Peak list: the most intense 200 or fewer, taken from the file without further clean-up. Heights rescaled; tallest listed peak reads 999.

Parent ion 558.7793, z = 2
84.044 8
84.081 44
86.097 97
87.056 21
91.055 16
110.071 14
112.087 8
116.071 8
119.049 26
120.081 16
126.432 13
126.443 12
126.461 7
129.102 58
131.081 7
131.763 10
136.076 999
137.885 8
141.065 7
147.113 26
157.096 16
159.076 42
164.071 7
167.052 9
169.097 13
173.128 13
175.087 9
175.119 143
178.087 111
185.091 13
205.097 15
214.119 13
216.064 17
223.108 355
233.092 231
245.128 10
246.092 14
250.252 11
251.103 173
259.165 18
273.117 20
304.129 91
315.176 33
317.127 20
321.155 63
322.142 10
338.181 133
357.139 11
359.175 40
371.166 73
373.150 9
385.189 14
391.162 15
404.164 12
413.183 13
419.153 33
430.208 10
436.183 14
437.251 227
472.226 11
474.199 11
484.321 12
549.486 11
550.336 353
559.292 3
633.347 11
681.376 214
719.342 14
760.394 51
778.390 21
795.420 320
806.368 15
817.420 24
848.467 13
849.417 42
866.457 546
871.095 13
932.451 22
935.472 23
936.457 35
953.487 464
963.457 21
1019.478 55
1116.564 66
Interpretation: YSANMLVYR
ID confidence: confident, 99%
PTMs: none | Elemental formula: C50H77N13O14S | Error: +0.6 ppm | Explained intensity: 81% | Bonds covered: 8 of 8 | Source protein: Actin patches distal protein 1 (SMACR_07914, A0A8S8ZQ13) | Position in protein: 295-303 | Organism: Sordaria macrospora | Order taken from the database: none
Fragment ions:
ion	m/z
Imm-Y	136.08
y7	866.46
y8	953.49
a2	223.11
y4	550.34
y6	795.42
b2-H2O	233.09
y3	437.25
y5	681.38
b2	251.10
y1	175.12
y2	338.18
Imm-L/I	86.10
b3-H2O	304.13
y2-NH3	321.16
internal-SA	159.08
internal-NML	359.18
y8-NH3	936.46
b4-NH3	419.15
y8-H2O	935.47
y6-NH3	778.39
Imm-N	87.06
internal-ANM	317.13
internal-SAN	273.12
internal-NM	246.09
b4	436.18
internal-SANM	404.16
b3	322.14
Imm-R-NH3	112.09
internal-SA-CO	131.08
internal-SA-H2O	141.07

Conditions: Species sampled: Sordaria macrospora. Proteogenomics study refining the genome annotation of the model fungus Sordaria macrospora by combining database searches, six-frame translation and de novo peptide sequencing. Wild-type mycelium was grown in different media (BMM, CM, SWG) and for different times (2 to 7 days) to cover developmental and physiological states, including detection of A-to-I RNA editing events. Recorded for this sample: strain: R19027 (wild type); genotype: wild type; genome: PRJNA391581; material: mycelium; time: 7 days; medium: BMM liquid medium; method: trypsin digestion, pH 8. Digestion protease: trypsin.